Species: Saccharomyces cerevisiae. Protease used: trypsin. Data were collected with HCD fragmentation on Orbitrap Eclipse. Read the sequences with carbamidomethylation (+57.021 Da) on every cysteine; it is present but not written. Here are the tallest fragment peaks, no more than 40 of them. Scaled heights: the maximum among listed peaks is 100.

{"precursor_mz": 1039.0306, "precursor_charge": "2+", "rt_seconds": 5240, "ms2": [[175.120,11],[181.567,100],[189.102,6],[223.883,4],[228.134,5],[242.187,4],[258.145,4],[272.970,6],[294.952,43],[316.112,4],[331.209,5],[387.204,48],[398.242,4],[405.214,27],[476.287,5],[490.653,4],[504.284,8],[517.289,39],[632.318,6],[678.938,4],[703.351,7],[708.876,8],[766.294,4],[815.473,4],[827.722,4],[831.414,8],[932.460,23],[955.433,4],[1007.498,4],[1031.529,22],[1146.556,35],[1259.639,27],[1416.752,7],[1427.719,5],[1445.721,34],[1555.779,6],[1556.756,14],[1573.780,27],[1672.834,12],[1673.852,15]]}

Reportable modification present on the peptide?
Yes, it has acetylation on K3.

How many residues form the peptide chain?
17 residues in total.

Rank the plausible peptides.
FSK[Acetyl]VQWLDVTQADWGVR
ID confidence: 95%

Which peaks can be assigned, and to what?
175.120 y1, 228.134 VQ internal, 258.145 SK[Acetyl] internal, 331.209 y3, 387.204 b3-H2O, 398.242 K[Acetyl]VQ internal, 405.214 b3, 476.287 a4, 504.284 b4, 517.289 y4, 632.318 y5, 703.351 y6, 831.414 y7, 932.460 y8, 1031.529 y9, 1146.556 y10, 1259.639 y11, 1555.779 y13-H2O, 1556.756 y13-NH3, 1573.780 y13, 1672.834 y14, 1673.852 y14 isotope

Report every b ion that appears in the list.
b3 and b4.

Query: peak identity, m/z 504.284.
m/z 504.284 is labelled b4, which refers to the first 4 residues (FSKV), charge 1+.

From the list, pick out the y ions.
y1, y3, y4, y5, y6, y7, y8, y9, y10, y11, y13 and y14.